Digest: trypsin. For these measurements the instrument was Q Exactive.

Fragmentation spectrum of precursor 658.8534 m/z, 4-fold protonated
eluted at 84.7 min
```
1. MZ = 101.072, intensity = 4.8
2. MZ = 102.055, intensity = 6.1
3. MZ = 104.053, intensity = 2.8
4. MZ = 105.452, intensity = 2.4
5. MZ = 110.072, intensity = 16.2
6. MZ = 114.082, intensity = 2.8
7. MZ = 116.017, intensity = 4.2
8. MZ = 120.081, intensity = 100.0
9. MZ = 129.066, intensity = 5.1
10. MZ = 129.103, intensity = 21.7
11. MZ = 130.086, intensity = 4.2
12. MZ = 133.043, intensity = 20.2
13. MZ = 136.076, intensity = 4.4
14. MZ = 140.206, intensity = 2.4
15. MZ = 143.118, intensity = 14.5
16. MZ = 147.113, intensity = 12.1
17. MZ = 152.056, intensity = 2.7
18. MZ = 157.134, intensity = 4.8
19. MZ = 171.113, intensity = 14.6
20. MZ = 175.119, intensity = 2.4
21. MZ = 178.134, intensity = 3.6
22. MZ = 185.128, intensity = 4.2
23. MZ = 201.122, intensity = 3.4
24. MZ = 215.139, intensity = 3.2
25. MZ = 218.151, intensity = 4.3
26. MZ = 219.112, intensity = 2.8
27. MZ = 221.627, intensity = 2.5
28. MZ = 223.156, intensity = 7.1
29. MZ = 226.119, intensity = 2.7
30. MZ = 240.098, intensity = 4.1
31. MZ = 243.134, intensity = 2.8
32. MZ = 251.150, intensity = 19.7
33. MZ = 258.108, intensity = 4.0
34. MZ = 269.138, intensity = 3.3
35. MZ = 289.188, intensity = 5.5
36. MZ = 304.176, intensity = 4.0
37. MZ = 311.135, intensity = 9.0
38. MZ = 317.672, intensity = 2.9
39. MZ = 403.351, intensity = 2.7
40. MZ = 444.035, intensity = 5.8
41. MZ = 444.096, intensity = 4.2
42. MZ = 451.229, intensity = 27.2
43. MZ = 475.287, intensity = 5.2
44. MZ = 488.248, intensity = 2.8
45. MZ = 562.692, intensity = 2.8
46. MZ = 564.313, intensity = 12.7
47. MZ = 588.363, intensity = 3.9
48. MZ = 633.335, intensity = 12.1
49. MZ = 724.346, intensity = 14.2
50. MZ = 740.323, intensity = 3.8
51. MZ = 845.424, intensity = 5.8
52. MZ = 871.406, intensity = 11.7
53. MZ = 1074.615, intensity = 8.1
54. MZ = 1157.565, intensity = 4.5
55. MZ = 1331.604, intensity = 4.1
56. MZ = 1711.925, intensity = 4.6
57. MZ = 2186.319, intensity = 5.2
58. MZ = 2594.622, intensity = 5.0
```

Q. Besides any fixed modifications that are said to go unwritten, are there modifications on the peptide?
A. Yes, it is modified: carbamidomethylation on C6.

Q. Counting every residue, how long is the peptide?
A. Residues: 23.

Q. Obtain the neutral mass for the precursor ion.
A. 2631.384 Da, where the mass equals 4 times (m/z − 1.00728).

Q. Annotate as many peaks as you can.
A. immonium Q at 101.072 | immonium E at 102.055 | immonium H at 110.072 | immonium F at 120.081 | y1-H2O at 129.103 | y1-NH3 at 130.086 | immonium C(cam) at 133.043 | internal VA-CO at 143.118 | y1 at 147.113 | internal LA-CO at 157.134 | internal VA at 171.113 | internal LA at 185.128 | y2-NH3 at 201.122 | internal EI-CO at 215.139 | y2 at 218.151 | internal AF at 219.112 | a2 at 223.156 | b4(2+) at 226.119 | internal EQ-H2O at 240.098 | internal EI at 243.134 | b2 at 251.150 | internal EQ at 258.108 | y3 at 289.188 | b3-H2O at 304.176 | b4 at 451.229 | y5 at 475.287 | b5 at 564.313 | y6 at 588.363 | b6 at 724.346 | b7 at 871.406 | y10 at 1074.615

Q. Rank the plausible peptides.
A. HLAEIC[Carbamidomethyl]FLEQAFVKDDKLSVAAK
Posterior probability: 0.99
Other contenders: nothing close

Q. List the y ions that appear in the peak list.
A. y1, y2, y3, y5, y6 and y10.

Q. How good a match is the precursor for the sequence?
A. Taking 658.8505 as the calculated m/z, the error equals +4.3 ppm.